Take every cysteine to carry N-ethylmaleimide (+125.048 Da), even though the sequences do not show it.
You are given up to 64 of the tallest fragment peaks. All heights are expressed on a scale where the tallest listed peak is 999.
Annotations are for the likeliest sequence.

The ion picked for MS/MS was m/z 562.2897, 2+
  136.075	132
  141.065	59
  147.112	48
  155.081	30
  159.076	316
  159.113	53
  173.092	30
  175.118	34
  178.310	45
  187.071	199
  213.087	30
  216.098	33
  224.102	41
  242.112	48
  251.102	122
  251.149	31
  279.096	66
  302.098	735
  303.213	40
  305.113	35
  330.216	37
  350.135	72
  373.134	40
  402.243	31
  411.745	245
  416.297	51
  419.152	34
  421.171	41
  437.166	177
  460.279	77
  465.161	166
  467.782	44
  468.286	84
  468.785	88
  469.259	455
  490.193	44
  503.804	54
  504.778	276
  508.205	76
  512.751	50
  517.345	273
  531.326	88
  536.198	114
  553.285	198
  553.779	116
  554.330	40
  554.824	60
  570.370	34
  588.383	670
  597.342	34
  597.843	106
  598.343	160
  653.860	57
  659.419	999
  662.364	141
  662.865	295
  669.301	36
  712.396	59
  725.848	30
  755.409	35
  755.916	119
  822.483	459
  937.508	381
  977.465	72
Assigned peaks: y1 (147.112), y2 (303.213), y3 (416.297), y4 (517.345), y5 (588.383), y6 (659.419), y6 2+ (330.216), y7 (822.483), y7 2+ (411.745), y8 (937.508), y8 2+ (469.259), y9 2+ (504.778), b2 (187.071), b3 (302.098), b4 (465.161), b5 (536.198), b9 (977.465), y5-H2O (570.370), a2 (159.076), a4 (437.166), a5 (508.205), p-H2O 2+ (553.285), p-NH3 2+ (553.779), int(AT-H2O) (155.081), int(AT) (173.092), int(DY-CO) (251.102), int(DY) (279.096), int(ADY) (350.135), int(ADYA) (421.171), imm(Y) (136.075)
Suggested sequence: N[Deamidated]ADYAATLRK [firm, 99%]
Formula: C48H78N14O17; Mass error: -1.9 ppm; Matched intensity: 75%; Cleavages seen: 9 of 9; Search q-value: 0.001; Precursor neutral mass: 1122.565 Da

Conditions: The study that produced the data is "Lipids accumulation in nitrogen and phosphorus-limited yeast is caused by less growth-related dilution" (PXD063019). The study's record names Yarrowia lipolytica and Rhodotorula toruloides. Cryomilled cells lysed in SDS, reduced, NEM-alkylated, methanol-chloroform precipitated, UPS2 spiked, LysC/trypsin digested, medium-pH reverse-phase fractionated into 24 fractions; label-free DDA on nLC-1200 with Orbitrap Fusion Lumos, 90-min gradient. The sample: strain: IFO0880; material: cells; method: label-free data-dependent acquisition, Orbitrap Fusion Lumos. The digestion used trypsin. Precursors were fragmented using HCD.